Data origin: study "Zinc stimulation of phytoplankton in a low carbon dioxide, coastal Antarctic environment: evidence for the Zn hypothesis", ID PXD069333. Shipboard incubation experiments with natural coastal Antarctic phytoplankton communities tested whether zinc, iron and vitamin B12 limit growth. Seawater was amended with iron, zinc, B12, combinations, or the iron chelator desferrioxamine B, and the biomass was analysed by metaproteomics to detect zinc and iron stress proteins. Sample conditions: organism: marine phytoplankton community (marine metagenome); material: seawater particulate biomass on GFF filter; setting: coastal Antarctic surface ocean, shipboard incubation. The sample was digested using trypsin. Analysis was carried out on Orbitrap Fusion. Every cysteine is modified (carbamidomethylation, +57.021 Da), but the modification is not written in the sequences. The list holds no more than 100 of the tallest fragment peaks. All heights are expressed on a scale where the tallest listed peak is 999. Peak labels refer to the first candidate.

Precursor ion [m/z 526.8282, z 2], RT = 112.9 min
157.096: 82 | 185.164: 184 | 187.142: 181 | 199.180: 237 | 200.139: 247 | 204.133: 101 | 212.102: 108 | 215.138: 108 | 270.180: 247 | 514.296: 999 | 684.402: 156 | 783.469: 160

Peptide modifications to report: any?
No reportable modification.

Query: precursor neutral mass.
1051.642 Da; that is (m/z − 1.00728) times 2.

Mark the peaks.
y5 = 514.296, b3 = 270.180, y8 = 783.469, y7 = 684.402, int(PN) = 212.102, y2 = 204.133, b2 = 157.096

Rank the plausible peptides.
VGIVGLPNVGK (0.99)

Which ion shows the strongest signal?
Identity of m/z 514.296: y5 - the last 5 residues (PNVGK), charge 1+.

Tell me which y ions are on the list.
y2, y5, y7 and y8.